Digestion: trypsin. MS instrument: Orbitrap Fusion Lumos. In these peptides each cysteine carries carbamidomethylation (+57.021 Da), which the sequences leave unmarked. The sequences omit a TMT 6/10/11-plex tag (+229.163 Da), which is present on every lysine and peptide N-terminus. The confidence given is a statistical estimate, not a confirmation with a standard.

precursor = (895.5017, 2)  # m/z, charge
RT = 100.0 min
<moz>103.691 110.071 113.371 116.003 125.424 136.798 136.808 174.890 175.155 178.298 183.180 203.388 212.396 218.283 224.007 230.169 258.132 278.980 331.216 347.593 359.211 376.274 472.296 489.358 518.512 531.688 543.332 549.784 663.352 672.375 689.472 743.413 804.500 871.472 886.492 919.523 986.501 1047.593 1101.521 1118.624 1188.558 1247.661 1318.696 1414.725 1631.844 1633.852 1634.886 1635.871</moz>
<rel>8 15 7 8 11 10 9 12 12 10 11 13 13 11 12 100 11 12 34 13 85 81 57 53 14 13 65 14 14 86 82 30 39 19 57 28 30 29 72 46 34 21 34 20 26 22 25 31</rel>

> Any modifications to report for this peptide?
No, none to report.

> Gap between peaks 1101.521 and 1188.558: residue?
Observed 87.037, residue mass 87.032, matched to serine (S).

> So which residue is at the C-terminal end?
K = lysine.

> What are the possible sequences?
* ELAEAQDDSILK (99%)

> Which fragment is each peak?
mz,ion
230.169,tag ion
331.216,a1
359.211,b1
376.274,y1
472.296,b2
489.358,y2
543.332,b3
672.375,b4
689.472,y4
743.413,b5
804.500,y5
871.472,b6
886.492,precursor-18^2
919.523,y6
986.501,b7
1047.593,y7
1101.521,b8
1118.624,y8
1188.558,b9
1247.661,y9
1318.696,y10
1414.725,b11

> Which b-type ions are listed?
b1, b2, b3, b4, b5, b6, b7, b8, b9 and b11.

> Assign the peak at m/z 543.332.
That peak, m/z 543.332, is b3: the first 3 residues (ELA), charge 1+.

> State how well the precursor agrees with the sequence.
The calculated m/z comes out at 895.5010, for an error of +0.8 ppm.